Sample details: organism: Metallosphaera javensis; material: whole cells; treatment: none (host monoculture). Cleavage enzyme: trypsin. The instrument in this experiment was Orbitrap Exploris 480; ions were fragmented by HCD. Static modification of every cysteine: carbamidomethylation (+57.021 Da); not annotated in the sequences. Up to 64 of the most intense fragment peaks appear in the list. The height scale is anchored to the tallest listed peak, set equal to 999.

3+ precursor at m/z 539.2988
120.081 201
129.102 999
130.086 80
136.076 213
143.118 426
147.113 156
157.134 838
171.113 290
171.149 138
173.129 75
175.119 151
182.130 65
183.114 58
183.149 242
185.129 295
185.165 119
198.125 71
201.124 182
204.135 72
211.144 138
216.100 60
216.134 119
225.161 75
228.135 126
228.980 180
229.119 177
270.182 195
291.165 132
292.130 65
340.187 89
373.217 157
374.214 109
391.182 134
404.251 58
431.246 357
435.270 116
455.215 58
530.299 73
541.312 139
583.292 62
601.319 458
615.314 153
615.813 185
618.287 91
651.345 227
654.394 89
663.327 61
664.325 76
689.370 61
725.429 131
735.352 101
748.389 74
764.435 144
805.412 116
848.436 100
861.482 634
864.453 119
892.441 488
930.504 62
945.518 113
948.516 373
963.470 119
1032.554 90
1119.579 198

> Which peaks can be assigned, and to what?
129.10	y1-H2O
130.09	y1-NH3
136.08	Imm-Y
143.12	a2
147.11	y1
171.11	b2
204.14	y2
270.18	b3
291.17	y3
292.13	GYA internal
404.25	y4
435.27	ALHL internal
541.31	y5
615.31	y12-H2O(2+)
615.81	y12-NH3(2+)
654.39	y6
725.43	y7
945.52	y9
1032.55	y10
1119.58	y11

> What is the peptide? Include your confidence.
* GLVVQSSGYALHLSGK, probability 99%

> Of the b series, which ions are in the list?
b2 and b3.

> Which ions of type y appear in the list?
y1, y2, y3, y4, y5, y6, y7, y9, y10 and y11.